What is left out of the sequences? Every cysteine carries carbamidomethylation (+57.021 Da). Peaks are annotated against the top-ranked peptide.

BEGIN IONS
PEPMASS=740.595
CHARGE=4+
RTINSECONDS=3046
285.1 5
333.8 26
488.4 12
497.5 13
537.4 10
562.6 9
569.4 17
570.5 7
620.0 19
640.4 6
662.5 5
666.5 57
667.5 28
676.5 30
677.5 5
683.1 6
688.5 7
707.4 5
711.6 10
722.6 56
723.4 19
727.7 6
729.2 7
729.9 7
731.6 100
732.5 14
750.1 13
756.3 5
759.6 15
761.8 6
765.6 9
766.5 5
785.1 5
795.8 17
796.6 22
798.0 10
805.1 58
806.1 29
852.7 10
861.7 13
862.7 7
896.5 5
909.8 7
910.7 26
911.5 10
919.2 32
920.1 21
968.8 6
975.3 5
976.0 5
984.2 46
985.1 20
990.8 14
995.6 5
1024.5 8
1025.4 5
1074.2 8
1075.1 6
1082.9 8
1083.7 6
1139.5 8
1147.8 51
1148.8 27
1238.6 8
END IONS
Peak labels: y5+ 569.4, y6+ +P 666.5, y6++ 333.8, y8+ +TE 896.5, y9++ +P 497.5, y12++ +SD[+21.9819]F 683.1, y13++ +P 731.6, y14++ +F 805.1, y15++ +I 861.7, y16++ +D 919.2, y17++ +V 968.8, b6+ 707.4, b9+ +DSD 1024.5, b10++ +V 562.6, b11+ +D 1238.6, b11++ 620.0, b12++ +I 676.5, b13++ +F 750.1, b16++ +PSD[+21.9819] 910.7, b17++ +F 984.2, b20++ +PTE 1147.8, y15-H2O++ 852.7, b19-H2O++ 1074.2, y5+ 13C 570.5, y6+ 13C 667.5, b9+ 13C 1025.4
What it could be:
1) KTSFDQDSDVDIFPSDFPTEPPSLPR and a sodium ion in place of a proton (+21.982 Da), position not fixed by the fragments (90%)
From protein: DNA topoisomerase 2-beta (TOP2B, Q02880)
Protein positions: 1574-1599
Neutral mass: 2958.351 Da

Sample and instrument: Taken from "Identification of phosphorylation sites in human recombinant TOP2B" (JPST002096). Biological source: Homo sapiens. Sample conditions: strain: HEK293 (protein source); material: recombinant deubiquitinated TOP2B protein, gel band; treatment: ERK2 kinase; method: nano C18 LC-MS/MS, LTQ-Orbitrap Velos Pro, CID top-10. Peptides were generated by digestion with trypsin. The fragments were produced by CID. Fragments were measured at unit resolution, so match them within 0.5 m/z.